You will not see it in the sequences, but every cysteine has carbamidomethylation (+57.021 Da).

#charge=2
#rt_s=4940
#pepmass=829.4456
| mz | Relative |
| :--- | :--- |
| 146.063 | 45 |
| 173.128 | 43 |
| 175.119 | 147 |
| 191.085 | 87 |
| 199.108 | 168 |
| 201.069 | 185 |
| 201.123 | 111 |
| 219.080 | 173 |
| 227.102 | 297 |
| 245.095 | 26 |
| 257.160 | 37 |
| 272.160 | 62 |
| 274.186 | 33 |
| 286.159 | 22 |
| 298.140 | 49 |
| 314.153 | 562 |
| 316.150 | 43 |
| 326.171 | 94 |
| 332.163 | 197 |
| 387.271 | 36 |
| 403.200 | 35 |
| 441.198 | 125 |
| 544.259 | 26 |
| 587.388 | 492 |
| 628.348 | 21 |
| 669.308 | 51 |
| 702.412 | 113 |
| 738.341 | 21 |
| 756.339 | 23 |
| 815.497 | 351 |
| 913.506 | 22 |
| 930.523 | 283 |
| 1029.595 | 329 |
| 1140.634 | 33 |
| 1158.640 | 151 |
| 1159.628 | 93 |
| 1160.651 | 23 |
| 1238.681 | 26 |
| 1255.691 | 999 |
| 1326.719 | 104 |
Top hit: MSLAPEVDLDSLIVR
Estimated confidence: secure, 99%
Calculated mass: 1656.8757 Da | Share of listed intensity explained: 95% | Cleavages seen: 12 of 14 | Measured neutral mass: 1656.877 Da
Fragment matches: y1 (175.119); y2 (274.186); y3 (387.271); y5 (587.388); y6 (702.412); y7 (815.497); y8 (930.523); y9 (1029.595); y10 (1158.640); y11 (1255.691); y11^2 (628.348); y12 (1326.719); b2 (219.080); b3 (332.163); b4 (403.200); y2-NH3 (257.160); y8-NH3 (913.506); y10-H2O (1140.634); b2-H2O (201.069); b3-H2O (314.153); a2 (191.085); internal-SL-CO (173.128); internal-PE-CO (199.108); internal-SL (201.123); internal-PE (227.102); internal-SLA (272.160); internal-APE (298.140); internal-LDS (316.150); internal-PEV (326.171); internal-PEVD (441.198); internal-PEVDLD (669.308)

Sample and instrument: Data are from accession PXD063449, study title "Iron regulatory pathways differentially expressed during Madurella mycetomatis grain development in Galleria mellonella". The origin of the sample is Madurella mycetomatis. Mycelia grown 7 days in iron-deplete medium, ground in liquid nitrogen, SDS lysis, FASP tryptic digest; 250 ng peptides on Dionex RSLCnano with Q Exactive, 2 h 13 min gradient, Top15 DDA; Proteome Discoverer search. Sample details: strain: MM55; material: mycelia; treatment: iron limitation; time: 7 days; medium: iron-deplete yeast nitrogen base with glucose and glutamine, pH 6.5; extract: SDS lysate, FASP tryptic digest. The digestion used trypsin. Acquisition: HCD on Q Exactive.